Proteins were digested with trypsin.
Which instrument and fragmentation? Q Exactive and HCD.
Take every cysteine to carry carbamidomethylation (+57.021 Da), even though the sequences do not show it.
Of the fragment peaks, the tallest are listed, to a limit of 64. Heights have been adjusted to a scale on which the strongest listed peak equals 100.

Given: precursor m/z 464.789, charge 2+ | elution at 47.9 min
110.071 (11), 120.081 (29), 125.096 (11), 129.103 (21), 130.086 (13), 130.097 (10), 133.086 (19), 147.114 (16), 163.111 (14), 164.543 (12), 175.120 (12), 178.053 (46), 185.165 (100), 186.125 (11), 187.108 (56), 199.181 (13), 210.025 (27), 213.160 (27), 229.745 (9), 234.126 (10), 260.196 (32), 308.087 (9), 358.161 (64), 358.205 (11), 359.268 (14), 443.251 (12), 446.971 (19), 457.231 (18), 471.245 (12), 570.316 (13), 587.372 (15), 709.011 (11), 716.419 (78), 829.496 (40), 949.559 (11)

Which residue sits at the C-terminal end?
K, that is, lysine.

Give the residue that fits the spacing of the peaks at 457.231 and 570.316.
A residue mass of 113.084, that of leucine or isoleucine (L/I), matches the observed gap of 113.085.

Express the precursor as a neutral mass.
927.563 Da = 2 × (m/z − 1.00728).

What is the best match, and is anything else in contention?
VLEDLVLK
Chance of being right: 99%

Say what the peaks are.
129.103: y1-H2O, 130.086: y1-NH3, 147.114: y1, 185.165: a2, 213.160: b2, 260.196: y2, 358.161: internal LED, 359.268: y3, 457.231: b4, 471.245: internal LEDL, 570.316: b5, 587.372: y5, 716.419: y6, 829.496: y7

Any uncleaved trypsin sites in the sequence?
No missed cleavages.

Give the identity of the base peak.
m/z 185.165 represents a2, namely the first 2 residues (VL), charge 1+, minus CO.

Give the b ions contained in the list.
b2, b4 and b5.